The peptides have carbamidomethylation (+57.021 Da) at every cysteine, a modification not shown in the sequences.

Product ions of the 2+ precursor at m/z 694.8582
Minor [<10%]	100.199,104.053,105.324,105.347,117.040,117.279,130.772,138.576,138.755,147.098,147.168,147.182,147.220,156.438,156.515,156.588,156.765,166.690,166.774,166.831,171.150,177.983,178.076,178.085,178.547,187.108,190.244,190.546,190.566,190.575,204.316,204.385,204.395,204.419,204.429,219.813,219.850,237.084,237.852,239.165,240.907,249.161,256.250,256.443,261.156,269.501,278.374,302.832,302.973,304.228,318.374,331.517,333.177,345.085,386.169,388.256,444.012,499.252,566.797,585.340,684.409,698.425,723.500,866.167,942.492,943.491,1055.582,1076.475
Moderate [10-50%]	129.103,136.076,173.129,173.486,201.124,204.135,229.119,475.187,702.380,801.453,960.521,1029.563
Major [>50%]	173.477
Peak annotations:
ion	m/z
Imm-M	104.05
y2-NH3	187.11
a2	201.12
y2	204.14
b2	229.12
y4	388.26
b4	475.19
y8	702.38
y9	801.45
y11	1029.56
Suggested sequence: DLMDIVGGAEALKG 99%
Bond coverage: 7 of 13
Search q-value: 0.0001
Protein: ATP synthase gamma chain (atpG, Q72E03)
Location: 278-291
Organism: Nitratidesulfovibrio vulgaris

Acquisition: Species of origin: Nitratidesulfovibrio vulgaris str. Hildenborough. Sample conditions: strain: Hildenborough DSM 644; material: whole cell pellet; treatment: no sulfamethoxazole; dose: 0 µM; medium: hydrogen, acetate, sulfate; time: day 31, late stationary phase; extract: tryptic digest of crude extract. Protease used: trypsin. Spectra were recorded on Orbitrap Fusion using HCD fragmentation.